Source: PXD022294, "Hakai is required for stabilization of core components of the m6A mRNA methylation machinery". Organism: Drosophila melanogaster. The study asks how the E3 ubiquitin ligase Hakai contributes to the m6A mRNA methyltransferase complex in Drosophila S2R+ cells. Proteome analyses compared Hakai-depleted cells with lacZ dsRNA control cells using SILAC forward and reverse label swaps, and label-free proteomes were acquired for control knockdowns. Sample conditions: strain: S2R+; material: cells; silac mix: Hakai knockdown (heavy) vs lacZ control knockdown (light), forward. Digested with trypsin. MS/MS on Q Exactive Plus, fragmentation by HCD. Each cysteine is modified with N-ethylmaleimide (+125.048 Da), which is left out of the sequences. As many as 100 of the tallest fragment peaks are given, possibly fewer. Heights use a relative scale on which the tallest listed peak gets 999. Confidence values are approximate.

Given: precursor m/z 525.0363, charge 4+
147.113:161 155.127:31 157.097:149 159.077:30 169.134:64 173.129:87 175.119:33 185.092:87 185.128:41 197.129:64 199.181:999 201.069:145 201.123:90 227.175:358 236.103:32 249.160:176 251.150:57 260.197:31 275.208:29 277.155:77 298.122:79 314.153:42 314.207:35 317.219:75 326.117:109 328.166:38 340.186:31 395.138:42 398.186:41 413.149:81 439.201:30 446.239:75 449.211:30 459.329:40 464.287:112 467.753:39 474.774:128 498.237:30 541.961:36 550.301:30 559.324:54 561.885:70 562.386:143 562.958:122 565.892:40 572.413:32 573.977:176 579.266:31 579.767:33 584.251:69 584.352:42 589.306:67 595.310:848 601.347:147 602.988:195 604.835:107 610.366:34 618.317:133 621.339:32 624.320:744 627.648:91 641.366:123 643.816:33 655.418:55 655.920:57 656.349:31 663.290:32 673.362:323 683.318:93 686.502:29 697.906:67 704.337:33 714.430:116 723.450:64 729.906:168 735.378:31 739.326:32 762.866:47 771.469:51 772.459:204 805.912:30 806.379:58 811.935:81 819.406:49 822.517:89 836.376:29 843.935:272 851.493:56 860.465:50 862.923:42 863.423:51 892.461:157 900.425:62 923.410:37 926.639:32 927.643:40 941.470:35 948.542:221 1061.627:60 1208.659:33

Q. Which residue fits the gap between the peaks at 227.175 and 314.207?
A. Subtraction gives 87.032, which matches the residue mass of serine (S) (87.032).

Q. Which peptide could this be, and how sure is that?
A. LLSPCLHM[Oxidation]LPHLHFGLK
Conf.: 99%

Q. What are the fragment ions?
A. y1 at 147.113; int. SP-CO at 157.097; int. LS-CO at 173.129; int. SP at 185.092; a2 at 199.181; int. LS at 201.123; b2 at 227.175; int. LH at 251.150; y2 at 260.197; int. PC-CO at 298.122; b3 at 314.207; y3 at 317.219; int. PC at 326.117; int. SPC-H2O at 395.138; int. LHM[Oxidation] at 398.186; int. SPC at 413.149; int. PCL at 439.201; y4 at 464.287; y8^2 at 474.774; y13^3 at 562.958; y14^3 at 595.310; y5 at 601.347; y10^2 at 604.835; y15^3 at 624.320; y11-CH4SO^2 at 641.366; y11^2 at 673.362; y12-CH4SO^2 at 697.906; y6 at 714.430; y12^2 at 729.906; y13-CH4SO^2 at 811.935; int. PCLHM[Oxidation]L at 836.376; y13^2 at 843.935; y7 at 851.493; y14-CH4SO^2 at 860.465; y14^2 at 892.461; y8 at 948.542; y9 at 1061.627; y10 at 1208.659

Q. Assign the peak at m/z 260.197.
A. m/z: 260.197 | Ion: y2 | Description: the last 2 residues (LK), charge 1+

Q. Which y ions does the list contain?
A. y1, y2, y3, y4, y5, y6, y7, y8, y9, y10, y11, y12, y13, y14 and y15.

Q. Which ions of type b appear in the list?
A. b2 and b3.